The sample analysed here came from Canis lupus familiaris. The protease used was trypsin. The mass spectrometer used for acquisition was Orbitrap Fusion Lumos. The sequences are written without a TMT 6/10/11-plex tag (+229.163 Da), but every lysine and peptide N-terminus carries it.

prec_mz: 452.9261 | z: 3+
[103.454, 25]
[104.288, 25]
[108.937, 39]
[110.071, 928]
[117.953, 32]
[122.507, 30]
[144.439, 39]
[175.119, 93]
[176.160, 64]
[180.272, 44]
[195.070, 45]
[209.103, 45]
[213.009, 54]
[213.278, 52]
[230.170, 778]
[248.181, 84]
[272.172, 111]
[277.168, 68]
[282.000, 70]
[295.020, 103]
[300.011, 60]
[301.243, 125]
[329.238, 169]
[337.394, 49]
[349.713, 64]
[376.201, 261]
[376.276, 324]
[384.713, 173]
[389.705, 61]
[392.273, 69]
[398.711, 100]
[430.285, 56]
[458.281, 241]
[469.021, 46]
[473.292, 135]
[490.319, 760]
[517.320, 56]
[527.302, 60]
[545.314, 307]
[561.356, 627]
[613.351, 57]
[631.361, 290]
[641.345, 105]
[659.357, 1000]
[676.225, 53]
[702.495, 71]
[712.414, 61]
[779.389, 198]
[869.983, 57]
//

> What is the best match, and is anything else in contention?
VESNHANK
How sure: 0.99
Competing matches: -

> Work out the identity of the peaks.
376.276 is y1+, 490.319 is y2+, 561.356 is y3+, 349.713 is y4++, 329.238 is b1+, 458.281 is b2+, 545.314 is b3+, 659.357 is b4+, 398.711 is b5++, 473.292 is y2-NH3+, 527.302 is b3-H2O+, 641.345 is b4-H2O+, 779.389 is b5-NH3+, 389.705 is b5-H2O++, 301.243 is a1+, 430.285 is a2+, 517.320 is a3+, 631.361 is a4+, 209.103 is internal-HA, 110.071 is immonium H, 230.170 is cleaved tag

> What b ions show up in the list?
b1, b2, b3, b4 and b5.

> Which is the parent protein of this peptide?
Acyl-coenzyme A thioesterase 13 (ACOT13, A0A8C0NJF4), residues 44 to 51.

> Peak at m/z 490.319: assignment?
It is y2+ at m/z 490.319: the last 2 residues (NK), charge 1+.